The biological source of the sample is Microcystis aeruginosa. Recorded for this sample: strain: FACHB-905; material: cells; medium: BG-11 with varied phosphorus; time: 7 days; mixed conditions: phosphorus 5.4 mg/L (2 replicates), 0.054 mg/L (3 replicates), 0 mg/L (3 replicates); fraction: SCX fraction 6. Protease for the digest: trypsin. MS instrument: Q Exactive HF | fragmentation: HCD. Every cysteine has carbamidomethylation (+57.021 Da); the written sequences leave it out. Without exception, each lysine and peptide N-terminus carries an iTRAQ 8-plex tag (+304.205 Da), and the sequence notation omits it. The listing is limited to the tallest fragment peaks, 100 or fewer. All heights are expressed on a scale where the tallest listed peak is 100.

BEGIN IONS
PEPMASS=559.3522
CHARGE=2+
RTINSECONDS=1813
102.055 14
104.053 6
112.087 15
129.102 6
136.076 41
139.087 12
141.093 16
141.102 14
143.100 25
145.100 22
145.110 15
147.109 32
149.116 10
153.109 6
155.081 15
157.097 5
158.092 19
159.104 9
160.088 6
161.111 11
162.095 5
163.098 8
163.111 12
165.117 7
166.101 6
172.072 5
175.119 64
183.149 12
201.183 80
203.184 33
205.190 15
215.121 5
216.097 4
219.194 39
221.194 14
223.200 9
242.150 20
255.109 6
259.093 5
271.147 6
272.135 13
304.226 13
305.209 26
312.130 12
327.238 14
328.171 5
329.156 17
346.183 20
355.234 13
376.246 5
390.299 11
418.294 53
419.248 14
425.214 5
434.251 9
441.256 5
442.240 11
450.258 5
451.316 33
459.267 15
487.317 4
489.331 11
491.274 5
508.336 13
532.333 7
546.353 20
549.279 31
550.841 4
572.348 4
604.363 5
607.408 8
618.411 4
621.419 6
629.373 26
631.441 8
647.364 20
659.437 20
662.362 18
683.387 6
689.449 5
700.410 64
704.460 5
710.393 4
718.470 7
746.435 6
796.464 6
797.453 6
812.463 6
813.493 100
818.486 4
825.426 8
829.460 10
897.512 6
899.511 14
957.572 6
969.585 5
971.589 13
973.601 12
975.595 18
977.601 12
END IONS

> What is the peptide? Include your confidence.
1) LAGLIGNR (0.98)

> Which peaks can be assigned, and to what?
y7 = 700.41; y1 = 175.12; b1 = 418.29; y6 = 629.37; tag ion = 305.21; internal AGL = 242.15; y3 = 346.18; b4 = 659.44; b3 = 546.35; y1-NH3 = 158.09; y3-NH3 = 329.16; y4 = 459.27; Imm-R-NH3 = 112.09; internal AGLI = 355.23; y2-NH3 = 272.14; y4-NH3 = 442.24; b2 = 489.33; a1 = 390.30; a4 = 631.44; y7-NH3 = 683.39; y3-H2O = 328.17; y4-H2O = 441.26; y5 = 572.35; prec-NH3^2+ = 550.84

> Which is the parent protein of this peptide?
Light-independent protochlorophyllide reductase iron-sulfur ATP-binding protein (chlL, B0JVB1), residues 176 to 183.

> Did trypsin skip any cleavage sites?
Count: 0.

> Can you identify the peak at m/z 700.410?
What appears at m/z 700.410 is y7, namely the last 7 residues (AGLIGNR), charge 1+.